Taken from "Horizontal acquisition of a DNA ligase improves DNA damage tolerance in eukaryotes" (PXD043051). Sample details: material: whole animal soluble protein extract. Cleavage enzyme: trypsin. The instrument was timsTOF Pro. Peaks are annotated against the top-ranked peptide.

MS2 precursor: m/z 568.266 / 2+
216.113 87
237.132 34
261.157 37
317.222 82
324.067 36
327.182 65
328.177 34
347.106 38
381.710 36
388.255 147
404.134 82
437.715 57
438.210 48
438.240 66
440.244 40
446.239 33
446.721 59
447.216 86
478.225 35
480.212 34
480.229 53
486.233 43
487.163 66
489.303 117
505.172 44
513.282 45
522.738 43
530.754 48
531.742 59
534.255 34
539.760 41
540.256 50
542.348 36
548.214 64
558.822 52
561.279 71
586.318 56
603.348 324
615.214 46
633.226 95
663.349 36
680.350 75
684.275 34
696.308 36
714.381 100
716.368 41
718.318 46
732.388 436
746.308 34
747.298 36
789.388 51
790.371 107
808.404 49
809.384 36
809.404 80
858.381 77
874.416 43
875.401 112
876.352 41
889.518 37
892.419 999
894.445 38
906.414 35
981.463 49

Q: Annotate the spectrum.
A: a2 (216.113) | y3 (317.222) | y4 (388.255) | b3 (404.134) | y8-H2O^2+ (437.715) | y8^2+ (446.721) | y5 (489.303) | internal-C(cam)ENT (505.172) | y9-H2O^2+ (530.754) | y9^2+ (539.760) | y6-NH3 (586.318) | y6 (603.348) | y7-H2O (714.381) | y7 (732.388) | y8-H2O (874.416) | y8-NH3 (875.401) | y8 (892.419)

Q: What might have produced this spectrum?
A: GWC(cam)ENTAGLK, 0.99

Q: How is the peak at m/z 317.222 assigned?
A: Peak m/z 317.222 -> y3: the last 3 residues (GLK), charge 1+.

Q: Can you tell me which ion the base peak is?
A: m/z 892.419 corresponds to y8, i.e. the last 8 residues (CENTAGLK), charge 1+.

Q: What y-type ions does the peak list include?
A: y3, y4, y5, y6, y7, y8 and y9.